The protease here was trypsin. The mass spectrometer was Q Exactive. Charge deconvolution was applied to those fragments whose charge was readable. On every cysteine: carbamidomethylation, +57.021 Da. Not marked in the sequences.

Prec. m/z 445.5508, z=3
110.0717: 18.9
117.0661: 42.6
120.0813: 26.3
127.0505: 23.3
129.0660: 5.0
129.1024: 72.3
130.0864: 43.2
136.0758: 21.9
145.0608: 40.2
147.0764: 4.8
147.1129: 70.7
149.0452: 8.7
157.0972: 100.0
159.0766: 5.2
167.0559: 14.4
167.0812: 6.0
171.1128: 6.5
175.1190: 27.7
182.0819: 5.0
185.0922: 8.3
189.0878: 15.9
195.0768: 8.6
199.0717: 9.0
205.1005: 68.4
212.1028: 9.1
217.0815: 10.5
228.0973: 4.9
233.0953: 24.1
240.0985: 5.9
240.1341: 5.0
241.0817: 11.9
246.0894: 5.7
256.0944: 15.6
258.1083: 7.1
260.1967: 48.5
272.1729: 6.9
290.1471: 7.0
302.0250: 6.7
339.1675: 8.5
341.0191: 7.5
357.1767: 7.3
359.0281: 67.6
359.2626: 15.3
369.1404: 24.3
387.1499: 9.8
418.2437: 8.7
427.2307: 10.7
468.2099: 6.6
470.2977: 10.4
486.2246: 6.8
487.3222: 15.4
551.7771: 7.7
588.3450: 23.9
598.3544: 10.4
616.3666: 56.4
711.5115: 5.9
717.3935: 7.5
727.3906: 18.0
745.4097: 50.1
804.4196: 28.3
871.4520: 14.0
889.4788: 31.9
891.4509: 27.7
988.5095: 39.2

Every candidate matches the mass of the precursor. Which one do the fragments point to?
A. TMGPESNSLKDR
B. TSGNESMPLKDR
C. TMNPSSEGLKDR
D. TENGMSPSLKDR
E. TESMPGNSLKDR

Select C (TMNPSSEGLKDR).

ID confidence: 99%
Matched peaks: y1 +R at 175.1190, y2 +D at 290.1471, y3 +K at 418.2437, y5 +GL at 588.3450, y6 +E at 717.3935, y7 +S at 804.4196, y8 +S at 891.4509, y9 +P at 988.5095, y10^2+ +N at 551.7771, b2 +TM at 233.0953, a2 at 205.1005